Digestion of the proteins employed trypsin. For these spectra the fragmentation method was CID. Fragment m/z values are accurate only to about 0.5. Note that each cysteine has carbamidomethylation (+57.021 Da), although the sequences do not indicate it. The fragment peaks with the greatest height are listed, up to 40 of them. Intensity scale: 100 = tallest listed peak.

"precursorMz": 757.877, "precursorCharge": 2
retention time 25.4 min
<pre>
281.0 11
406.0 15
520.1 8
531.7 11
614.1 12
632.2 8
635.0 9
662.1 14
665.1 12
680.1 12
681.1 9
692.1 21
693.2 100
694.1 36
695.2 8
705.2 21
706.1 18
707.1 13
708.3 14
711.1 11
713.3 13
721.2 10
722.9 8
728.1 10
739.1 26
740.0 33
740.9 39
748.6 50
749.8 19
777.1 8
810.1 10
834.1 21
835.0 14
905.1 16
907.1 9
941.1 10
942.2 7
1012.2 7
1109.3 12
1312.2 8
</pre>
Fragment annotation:
y4: 406.0
y7: 705.2
y9: 941.1
y10: 1012.2
y12++: 614.1
y13++: 665.1
y14++: 708.3
b7: 711.1
b8: 810.1
b11: 1109.3
b7-H2O: 693.2
precursor-H2O++: 748.6
b7-H2O 13C: 694.1
y9 13C: 942.2
Putative peptide: VSTNTAHVALDSN[+0.9840]GK 0.85; or another sequence or form 0.15
Modified residues: deamidation on N13; Calculated monoisotopic mass: 1513.7373 Da; Cleavages seen: 8 of 14; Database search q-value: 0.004; Observed mass: 1513.739 Da; Order taken from the database: N4-T5, A9-D11, S12-K15